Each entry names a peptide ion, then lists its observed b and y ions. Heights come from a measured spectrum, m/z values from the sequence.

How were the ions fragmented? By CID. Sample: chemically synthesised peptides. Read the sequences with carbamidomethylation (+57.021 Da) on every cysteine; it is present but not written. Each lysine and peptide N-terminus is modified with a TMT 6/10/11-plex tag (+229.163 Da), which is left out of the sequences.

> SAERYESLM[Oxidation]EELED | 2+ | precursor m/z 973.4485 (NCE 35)
317.2022 ... 1 [b1]
376.1714 ... 1 [y3]
388.2393 ... 2 [b2]
505.2140 ... 1 [y4]
517.2819 ... 6 [b3]
526.7642 ... 2 [b7++]
583.3062 ... 5 [b8++]
634.2567 ... 1 [y5]
656.8239 ... 7 [b9++]
673.3831 ... 4 [b4]
715.3112 ... 2 [y11++]
721.3452 ... 15 [b10++]
779.8325 ... 1 [y12++]
781.2921 ... 1 [y6]
785.8665 ... 56 [b11++]
815.3511 ... 2 [y13++]
836.4464 ... 7 [b5]
842.4085 ... 41 [b12++]
894.3761 ... 5 [y7]
906.9298 ... 100 [b13++]
1052.5210 ... 4 [b7]
1165.6051 ... 10 [b8]
1273.5140 ... 1 [y10]
1312.6405 ... 2 [b9]
1429.6151 ... 2 [y11]
1441.6831 ... 2 [b10]
1570.7257 ... 2 [b11]
1629.6948 ... 1 [y13]
1683.8097 ... 2 [b12]

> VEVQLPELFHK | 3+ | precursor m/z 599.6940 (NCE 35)
257.1710 ... 34 [y2++]
329.2386 ... 3 [b1]
330.7052 ... 16 [y3++]
376.2757 ... 55 [y1]
387.2472 ... 21 [y4++]
451.7685 ... 1 [y5++]
458.2812 ... 10 [b2]
500.2949 ... 53 [y6++]
513.3347 ... 89 [y2]
556.8369 ... 7 [y7++]
557.3496 ... 17 [b3]
660.4031 ... 50 [y3]
670.4004 ... 5 [y9++]
685.4082 ... 49 [b4]
711.4031 ... 14 [b10++]
773.4871 ... 10 [y4]
798.4922 ... 100 [b5]
902.5297 ... 5 [y5]
999.5825 ... 20 [y6]
1024.5876 ... 27 [b7]
1112.6665 ... 1 [y7]
1137.6716 ... 13 [b8]
1284.7401 ... 12 [b9]

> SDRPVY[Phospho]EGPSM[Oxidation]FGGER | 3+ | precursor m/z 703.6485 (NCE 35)
294.6688 ... 18 [b3++]
304.1616 ... 2 [y2]
317.2022 ... 3 [b1]
343.1952 ... 3 [b4++]
361.1830 ... 3 [y3]
392.7294 ... 10 [b5++]
418.2045 ... 12 [y4]
432.2292 ... 30 [b2]
448.7002 ... 7 [y8++]
477.2109 ... 4 [y9++]
514.2442 ... 19 [b6++]
565.2729 ... 30 [y5]
578.7655 ... 39 [b7++]
588.3303 ... 13 [b3]
607.2762 ... 46 [b8++]
655.8026 ... 100 [b9++]
663.2470 ... 7 [y11++]
685.3831 ... 23 [b4]
712.3083 ... 4 [y6]
761.3076 ... 12 [y13++]
772.8363 ... 4 [b11++]
784.4515 ... 2 [b5]
799.3403 ... 6 [y7]
839.3582 ... 17 [y14++]
846.3705 ... 8 [b12++]
874.8813 ... 10 [b13++]
896.3931 ... 24 [y8]
903.3920 ... 6 [b14++]
953.4146 ... 24 [y9]
967.9133 ... 27 [b15++]
1027.4811 ... 1 [b6]
1082.4572 ... 5 [y10]
1156.5237 ... 2 [b7]
1213.5452 ... 4 [b8]
1325.4868 ... 2 [y11]
1521.6080 ... 5 [y13]

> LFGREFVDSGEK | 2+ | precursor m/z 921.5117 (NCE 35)
343.2543 ... 3 [b1]
376.2757 ... 20 [y1]
505.3183 ... 3 [y2]
539.8160 ... 4 [b7++]
562.3398 ... 3 [y3]
597.3295 ... 3 [b8++]
649.3718 ... 100 [y4]
703.4453 ... 4 [b4]
764.3987 ... 5 [y5]
832.4879 ... 4 [b5]
863.4672 ... 5 [y6]
1010.5356 ... 4 [y7]
1078.6246 ... 4 [b7]
1139.5781 ... 4 [y8]
1193.6516 ... 44 [b8]
1337.7051 ... 1 [b10]
1466.7477 ... 4 [b11]

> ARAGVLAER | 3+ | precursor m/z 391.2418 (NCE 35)
175.1190 ... 28 [y1]
229.1579 ... 10 [b2++]
244.6450 ... 3 [y4++]
264.6764 ... 1 [b3++]
293.1871 ... 3 [b4++]
301.2073 ... 2 [b1]
304.1616 ... 4 [y2]
342.7213 ... 5 [b5++]
358.2085 ... 2 [y7++]
375.1987 ... 19 [y3]
399.2634 ... 11 [b6++]
434.7820 ... 35 [b7++]
436.2591 ... 1 [y8++]
488.2827 ... 23 [y4]
499.3032 ... 100 [b8++]
587.3511 ... 2 [y5]
644.3726 ... 3 [y6]
684.4354 ... 1 [b5]
715.4097 ... 3 [y7]
797.5195 ... 1 [b6]
868.5566 ... 1 [b7]

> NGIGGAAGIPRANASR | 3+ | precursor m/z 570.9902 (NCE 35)
175.1190 ... 14 [y1]
262.1510 ... 2 [y2]
333.1881 ... 3 [y3]
344.2131 ... 14 [b1]
386.2146 ... 16 [y7++]
401.2346 ... 22 [b2]
442.7567 ... 5 [y8++]
447.2310 ... 8 [y4]
471.2674 ... 19 [y9++]
506.7859 ... 6 [y10++]
514.3187 ... 30 [b3]
518.2681 ... 23 [y5]
542.3045 ... 9 [y11++]
597.3513 ... 17 [b11++]
599.3260 ... 42 [y13++]
628.3616 ... 34 [b5]
632.8698 ... 5 [b12++]
655.8680 ... 19 [y14++]
674.3693 ... 5 [y6]
684.3787 ... 58 [y15++]
689.8913 ... 17 [b13++]
699.3987 ... 38 [b6]
725.4099 ... 19 [b14++]
768.9258 ... 100 [b15++]
770.4358 ... 55 [b7]
771.4220 ... 16 [y7]
827.4573 ... 89 [b8]
940.5413 ... 23 [b9]
941.5275 ... 9 [y9]

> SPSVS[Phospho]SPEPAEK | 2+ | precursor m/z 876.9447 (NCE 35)
317.2022 ... 24 [b1]
376.2757 ... 57 [y1]
414.2550 ... 8 [b2]
450.2554 ... 1 [y6++]
493.7714 ... 2 [y7++]
501.2870 ... 15 [b3]
505.3183 ... 12 [y2]
576.3555 ... 8 [y3]
577.2706 ... 4 [y8++]
600.3555 ... 28 [b4]
626.8048 ... 2 [y9++]
670.3209 ... 47 [y10++]
673.4082 ... 100 [y4]
718.8472 ... 15 [y11++]
767.3538 ... 5 [b5]
802.4508 ... 18 [y5]
854.3858 ... 32 [b6]
899.5035 ... 78 [y6]
951.4386 ... 8 [b7]
986.5356 ... 96 [y7]
1080.4812 ... 22 [b8]
1153.5339 ... 20 [y8]
1248.5710 ... 3 [b10]
1252.6024 ... 4 [y9]
1339.6344 ... 21 [y10]
1377.6136 ... 15 [b11]
1436.6871 ... 22 [y11]

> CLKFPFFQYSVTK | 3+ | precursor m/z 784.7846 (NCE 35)
376.2757 ... 11 [y1]
390.2009 ... 6 [b1]
430.7751 ... 14 [b3++]
477.3234 ... 30 [y2]
477.7765 ... 5 [y6++]
503.2849 ... 5 [b2]
504.3093 ... 31 [b4++]
552.8356 ... 4 [b5++]
576.3918 ... 16 [y3]
626.3698 ... 46 [b6++]
663.4238 ... 48 [y4]
673.3713 ... 3 [y9++]
699.9041 ... 45 [b7++]
746.9055 ... 3 [y10++]
763.9333 ... 100 [b8++]
826.4872 ... 43 [y5]
845.4650 ... 27 [b9++]
860.5428 ... 8 [b3]
888.9810 ... 33 [b10++]
925.5345 ... 10 [y11++]
938.5152 ... 13 [b11++]
954.5458 ... 16 [y6]
982.0765 ... 12 [y12++]
989.0391 ... 9 [b12++]
1007.6112 ... 13 [b4]
1101.6141 ... 16 [y7]
1248.6826 ... 2 [y8]
1251.7324 ... 3 [b6]
1345.7354 ... 11 [y9]
1398.8008 ... 3 [b7]
1492.8037 ... 3 [y10]
1526.8594 ... 1 [b8]

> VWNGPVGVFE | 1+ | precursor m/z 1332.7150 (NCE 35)
515.3179 ... 10 [b2]
629.3608 ... 28 [b3]
647.3399 ... 4 [y6]
686.3823 ... 21 [b4]
704.3614 ... 7 [y7]
783.4351 ... 5 [b5]
818.4043 ... 2 [y8]
882.5035 ... 37 [b6]
939.5250 ... 50 [b7]
1004.4836 ... 11 [y9]
1038.5934 ... 100 [b8]
1185.6617 ... 62 [b9]

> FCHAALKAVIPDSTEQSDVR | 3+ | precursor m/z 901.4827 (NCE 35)
274.1874 ... 12 [y2]
367.1774 ... 4 [y6++]
377.2386 ... 5 [b1]
476.2463 ... 1 [y4]
537.2693 ... 4 [b2]
567.2571 ... 3 [y10++]
604.3049 ... 7 [y5]
643.8758 ... 20 [b7++]
673.3333 ... 2 [y12++]
674.3282 ... 3 [b3]
679.3944 ... 36 [b8++]
708.8519 ... 3 [y13++]
728.9286 ... 81 [b9++]
733.3475 ... 4 [y6]
745.3653 ... 7 [b4]
785.4706 ... 100 [b10++]
816.4024 ... 14 [b5]
834.3952 ... 7 [y7]
887.4808 ... 14 [y14++]
891.5105 ... 25 [b12++]
921.4272 ... 25 [y8]
929.4865 ... 7 [b6]
935.0265 ... 3 [b13++]
944.0229 ... 5 [y15++]
979.5414 ... 7 [y16++]
985.5504 ... 5 [b14++]
1015.0600 ... 5 [y17++]
1036.4541 ... 4 [y9]
1050.0717 ... 9 [b15++]
1083.5895 ... 6 [y18++]
1114.1010 ... 4 [b16++]
1133.5070 ... 58 [y10]
1157.6169 ... 3 [b17++]
1163.6047 ... 9 [y19++]
1215.1304 ... 85 [b18++]
1246.5909 ... 19 [y11]
1264.6646 ... 10 [b19++]
1286.7444 ... 3 [b7]
1345.6594 ... 7 [y12]
1357.7815 ... 2 [b8]
1416.6965 ... 6 [y13]
1456.8499 ... 3 [b9]
1569.9340 ... 10 [b10]

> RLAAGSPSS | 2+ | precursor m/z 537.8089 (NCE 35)
193.0819 ... 4 [y2]
290.1347 ... 22 [y3]
321.2184 ... 3 [b4++]
349.7292 ... 5 [b5++]
377.1667 ... 3 [y4]
386.2713 ... 5 [b1]
393.2452 ... 19 [b6++]
434.1881 ... 2 [y5]
441.7716 ... 15 [b7++]
485.2876 ... 100 [b8++]
499.3554 ... 4 [b2]
505.2253 ... 13 [y6]
570.3925 ... 5 [b3]
576.2624 ... 1 [y7]
641.4296 ... 5 [b4]
689.3464 ... 1 [y8]
698.4510 ... 6 [b5]
785.4831 ... 28 [b6]
969.5679 ... 2 [b8]

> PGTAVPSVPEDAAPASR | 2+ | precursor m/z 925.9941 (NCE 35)
384.2444 ... 4 [b2]
430.2408 ... 5 [y4]
457.2223 ... 5 [y9++]
485.2921 ... 14 [b3]
501.2780 ... 2 [y5]
556.3292 ... 48 [b4]
572.3151 ... 47 [y6]
655.3976 ... 63 [b5]
687.3420 ... 9 [y7]
752.4504 ... 2 [b6]
816.3846 ... 1 [y8]
839.4824 ... 8 [b7]
913.4374 ... 12 [y9]
938.5508 ... 13 [b8]
1012.5058 ... 4 [y10]
1099.5378 ... 3 [y11]
1164.6462 ... 4 [b10]
1196.5906 ... 100 [y12]
1279.6731 ... 26 [b11]
1295.6591 ... 13 [y13]
1350.7102 ... 2 [b12]
1366.6962 ... 7 [y14]
1421.7474 ... 7 [b13]
1467.7438 ... 2 [y15]
1524.7653 ... 2 [y16]
1676.8693 ... 2 [b16]